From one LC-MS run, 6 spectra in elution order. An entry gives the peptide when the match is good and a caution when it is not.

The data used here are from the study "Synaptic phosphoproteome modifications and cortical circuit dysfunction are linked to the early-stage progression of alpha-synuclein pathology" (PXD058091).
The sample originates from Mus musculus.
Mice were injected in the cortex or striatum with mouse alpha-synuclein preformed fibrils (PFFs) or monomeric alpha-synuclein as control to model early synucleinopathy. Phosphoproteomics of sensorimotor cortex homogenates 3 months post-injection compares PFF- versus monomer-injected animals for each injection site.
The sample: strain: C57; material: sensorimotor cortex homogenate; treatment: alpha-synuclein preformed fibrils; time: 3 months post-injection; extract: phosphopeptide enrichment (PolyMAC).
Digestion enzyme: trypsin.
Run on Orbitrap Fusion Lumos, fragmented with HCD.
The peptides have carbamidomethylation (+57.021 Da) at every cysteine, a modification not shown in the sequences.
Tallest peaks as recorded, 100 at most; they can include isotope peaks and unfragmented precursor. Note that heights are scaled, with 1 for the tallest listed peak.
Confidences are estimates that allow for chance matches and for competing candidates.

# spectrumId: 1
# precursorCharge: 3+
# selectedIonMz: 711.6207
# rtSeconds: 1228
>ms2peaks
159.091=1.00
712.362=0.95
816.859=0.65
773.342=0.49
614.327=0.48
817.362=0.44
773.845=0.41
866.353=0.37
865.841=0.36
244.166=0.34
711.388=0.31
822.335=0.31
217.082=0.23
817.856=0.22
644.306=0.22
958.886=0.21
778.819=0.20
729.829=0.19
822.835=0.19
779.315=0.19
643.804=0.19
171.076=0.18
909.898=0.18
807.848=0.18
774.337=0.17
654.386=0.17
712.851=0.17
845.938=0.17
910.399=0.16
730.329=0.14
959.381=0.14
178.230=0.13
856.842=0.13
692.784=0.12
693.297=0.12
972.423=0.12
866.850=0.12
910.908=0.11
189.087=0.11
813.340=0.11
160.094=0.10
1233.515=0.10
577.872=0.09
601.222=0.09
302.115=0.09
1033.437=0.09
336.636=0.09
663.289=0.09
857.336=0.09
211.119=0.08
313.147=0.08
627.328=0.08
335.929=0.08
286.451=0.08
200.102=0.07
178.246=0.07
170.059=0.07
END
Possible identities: {"TDWSSGDASRPSSDSADS(ph)PK": "50%", "TDWSSGDASRPSSDS(ph)ADSPK": "15%", "TDWSSGDASRPSS(ph)DSADSPK": "10%", "TDWSSGDASRPS(ph)SDSADSPK": "10%"}
Same sequence; the site is what is uncertain.
Annotation for the first candidate:
mz,ion
159.091,immonium W
160.094,immonium W isotope
189.087,a2
217.082,b2
244.166,y2
302.115,internal DW
643.804,y13-H3PO4++
644.306,y13-H3PO4++ isotope
692.784,y13++
729.829,y15-H3PO4++
730.329,y15-H3PO4++ isotope
773.342,y16-H3PO4++
773.845,y16-H3PO4++ isotope
778.819,y15++
779.315,y15++ isotope
813.340,y16-H2O++
816.859,y17-H3PO4++
817.362,y17-H3PO4++ isotope
817.856,y17-H3PO4++ 2nd isotope
822.335,y16++
822.835,y16++ isotope
856.842,y17-H2O++
857.336,y17-H2O++ isotope
865.841,y17++
909.898,y18-H3PO4++
910.399,y18-H3PO4++ isotope
910.908,y18-H3PO4++ 2nd isotope
958.886,y18++
959.381,y18++ isotope
972.423,y10-H3PO4

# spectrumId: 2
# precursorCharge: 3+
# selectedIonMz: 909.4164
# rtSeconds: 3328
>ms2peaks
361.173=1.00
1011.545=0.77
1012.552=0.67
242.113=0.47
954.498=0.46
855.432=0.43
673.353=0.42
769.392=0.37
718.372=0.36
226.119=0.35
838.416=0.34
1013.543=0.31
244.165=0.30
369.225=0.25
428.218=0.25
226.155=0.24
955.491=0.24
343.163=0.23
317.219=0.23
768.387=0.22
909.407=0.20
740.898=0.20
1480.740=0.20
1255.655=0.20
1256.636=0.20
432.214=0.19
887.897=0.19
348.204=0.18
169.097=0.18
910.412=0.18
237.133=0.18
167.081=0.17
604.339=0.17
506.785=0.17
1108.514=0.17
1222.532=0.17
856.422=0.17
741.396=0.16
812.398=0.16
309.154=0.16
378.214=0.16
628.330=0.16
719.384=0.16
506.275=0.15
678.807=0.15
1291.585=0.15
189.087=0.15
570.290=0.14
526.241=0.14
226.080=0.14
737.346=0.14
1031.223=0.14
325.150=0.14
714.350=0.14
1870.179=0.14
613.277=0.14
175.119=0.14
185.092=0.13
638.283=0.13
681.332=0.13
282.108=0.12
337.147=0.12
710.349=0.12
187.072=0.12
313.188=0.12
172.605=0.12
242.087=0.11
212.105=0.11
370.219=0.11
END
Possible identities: {"KS(ph)SSS(ph)VHLMEPQTTVVHNATDGIK": "20%", "KS(ph)SS(ph)SVHLMEPQTTVVHNATDGIK": "15%", "KS(ph)S(ph)SSVHLMEPQTTVVHNATDGIK": "15%", "KSSS(ph)S(ph)VHLMEPQTTVVHNATDGIK": "15%"}
Same sequence; the site is what is uncertain.
Annotation for the first candidate:
mz,ion
317.219,y3
428.218,y8++
628.330,y12++
718.372,y7
740.898,y14++
741.396,y14++ isotope
838.416,y8-NH3
855.432,y8
909.407,prec+++
954.498,y9
1255.655,y12

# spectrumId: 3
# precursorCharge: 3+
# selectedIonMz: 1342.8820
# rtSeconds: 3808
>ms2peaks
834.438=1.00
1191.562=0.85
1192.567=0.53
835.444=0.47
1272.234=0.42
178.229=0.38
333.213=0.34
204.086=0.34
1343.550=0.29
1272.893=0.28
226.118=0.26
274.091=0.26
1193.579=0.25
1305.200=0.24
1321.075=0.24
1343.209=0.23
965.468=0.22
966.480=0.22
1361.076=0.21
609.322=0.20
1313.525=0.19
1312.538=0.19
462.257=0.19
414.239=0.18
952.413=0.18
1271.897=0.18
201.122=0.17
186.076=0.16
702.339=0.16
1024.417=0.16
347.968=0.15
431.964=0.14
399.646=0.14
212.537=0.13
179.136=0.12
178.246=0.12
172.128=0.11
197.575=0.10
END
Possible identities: {"DLKGPSSQEDESGGLEDS(ph)PDRGACST(ph)PEMPQFESVK": "10%", "DLKGPSS(ph)QEDESGGLEDS(ph)PDRGACSTPEMPQFESVK": "5%", "DLKGPS(ph)SQEDESGGLEDS(ph)PDRGACSTPEMPQFESVK": "5%", "DLKGPSSQEDESGGLEDS(ph)PDRGACS(ph)TPEMPQFESVK": "5%"}
Same sequence; the site is what is uncertain.
Annotation for the first candidate:
mz,ion
201.122,a2
226.118,internal PQ
333.213,y3
414.239,b4
462.257,y4
609.322,y5
834.438,y7
835.444,y7 isotope
952.413,y16++
965.468,y8
966.480,y8 isotope
1191.562,y10
1192.567,y10 isotope
1193.579,y10 2nd isotope
1313.525,b13-NH3

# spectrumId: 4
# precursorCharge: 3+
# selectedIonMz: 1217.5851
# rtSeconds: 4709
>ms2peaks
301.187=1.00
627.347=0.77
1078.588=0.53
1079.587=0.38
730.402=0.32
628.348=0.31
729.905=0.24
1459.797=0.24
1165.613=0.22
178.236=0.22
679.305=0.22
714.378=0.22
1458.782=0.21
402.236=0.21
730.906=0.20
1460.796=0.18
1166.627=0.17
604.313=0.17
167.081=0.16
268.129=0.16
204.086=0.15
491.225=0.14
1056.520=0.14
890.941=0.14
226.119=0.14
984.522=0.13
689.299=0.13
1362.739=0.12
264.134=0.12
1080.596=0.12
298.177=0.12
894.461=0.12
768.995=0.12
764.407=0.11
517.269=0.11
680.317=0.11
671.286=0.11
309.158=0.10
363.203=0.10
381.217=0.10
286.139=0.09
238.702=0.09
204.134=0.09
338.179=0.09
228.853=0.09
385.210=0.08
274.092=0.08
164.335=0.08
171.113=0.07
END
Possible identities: {"AMVADNSVGDIES(ph)PVTPSTPGSPPVSPGPLSPGATPGK": "20%", "AMVADNSVGDIESPVTPSTPGS(ph)PPVSPGPLSPGATPGK": "15%", "AMVADNSVGDIESPVTPST(ph)PGSPPVSPGPLSPGATPGK": "10%", "AMVADNSVGDIESPVT(ph)PSTPGSPPVSPGPLSPGATPGK": "5%"}
Same sequence; the site is what is uncertain.
Annotation for the first candidate:
mz,ion
171.113,internal VA
204.134,y2
226.119,internal PGA
286.139,internal VAD
298.177,internal PVT
301.187,y3
385.210,y4-NH3
402.236,y4
627.347,y7
628.348,y7 isotope
671.286,b7-H2O
689.299,b7
714.378,y8
729.905,y16++
730.402,y16++ isotope
730.906,y16++ 2nd isotope
764.407,y17-H2O++
1078.588,y12
1079.587,y12 isotope
1080.596,y12 2nd isotope
1165.613,y13
1166.627,y13 isotope

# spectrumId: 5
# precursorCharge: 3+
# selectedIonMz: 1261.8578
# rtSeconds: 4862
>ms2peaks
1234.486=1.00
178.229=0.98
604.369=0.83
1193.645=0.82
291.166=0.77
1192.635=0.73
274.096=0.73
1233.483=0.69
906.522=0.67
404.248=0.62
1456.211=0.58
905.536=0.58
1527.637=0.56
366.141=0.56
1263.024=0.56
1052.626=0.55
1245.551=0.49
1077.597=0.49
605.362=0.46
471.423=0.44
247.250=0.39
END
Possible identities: {"SADECDGGSTPRPPEDS(ph)LS(ph)GDSDVDTASTISLLSGK": "10%", "SADECDGGSTPRPPEDSLS(ph)GDS(ph)DVDTASTISLLSGK": "10%", "SADECDGGSTPRPPEDS(ph)LSGDS(ph)DVDTASTISLLSGK": "10%"}
Same sequence; the site is what is uncertain.
Annotation for the first candidate:
mz,ion
291.166,y3
404.248,y4
604.369,y6
905.536,y9
1077.597,y11
1192.635,y12
1193.645,y12 isotope
1233.483,b12
1234.486,b12 isotope

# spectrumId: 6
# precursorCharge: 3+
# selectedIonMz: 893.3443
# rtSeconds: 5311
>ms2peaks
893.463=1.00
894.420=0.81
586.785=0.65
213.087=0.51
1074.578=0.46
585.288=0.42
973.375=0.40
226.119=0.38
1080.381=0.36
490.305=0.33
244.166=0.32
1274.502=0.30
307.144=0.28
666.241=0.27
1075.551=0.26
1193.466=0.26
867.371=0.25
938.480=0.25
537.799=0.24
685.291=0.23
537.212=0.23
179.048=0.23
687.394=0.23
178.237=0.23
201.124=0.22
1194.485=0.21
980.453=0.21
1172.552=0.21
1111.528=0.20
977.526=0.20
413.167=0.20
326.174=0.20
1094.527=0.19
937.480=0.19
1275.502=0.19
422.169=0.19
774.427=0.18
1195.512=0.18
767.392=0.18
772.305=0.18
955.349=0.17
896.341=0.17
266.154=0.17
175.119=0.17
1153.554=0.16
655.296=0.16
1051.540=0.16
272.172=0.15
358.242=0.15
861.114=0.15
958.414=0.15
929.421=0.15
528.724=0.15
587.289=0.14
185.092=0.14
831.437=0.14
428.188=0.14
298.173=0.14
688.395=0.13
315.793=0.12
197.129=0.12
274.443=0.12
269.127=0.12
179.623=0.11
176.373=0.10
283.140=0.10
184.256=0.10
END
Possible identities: {"GGPGPGMMCGAVSDLLS(ph)DTEEDDKC": "85%", "GGPGPGMMCGAVSDLLSDT(ph)EEDDKC": "5%"}
Same sequence; the site is what is uncertain.
Annotation for the first candidate:
mz,ion
179.048,y1
269.127,b4
307.144,y2
422.169,y3
666.241,y5
685.291,b8
896.341,y7
955.349,b11-H2O
973.375,b11
1080.381,y9-H3PO4
1193.466,y10-H3PO4
1274.502,b14
1275.502,b14 isotope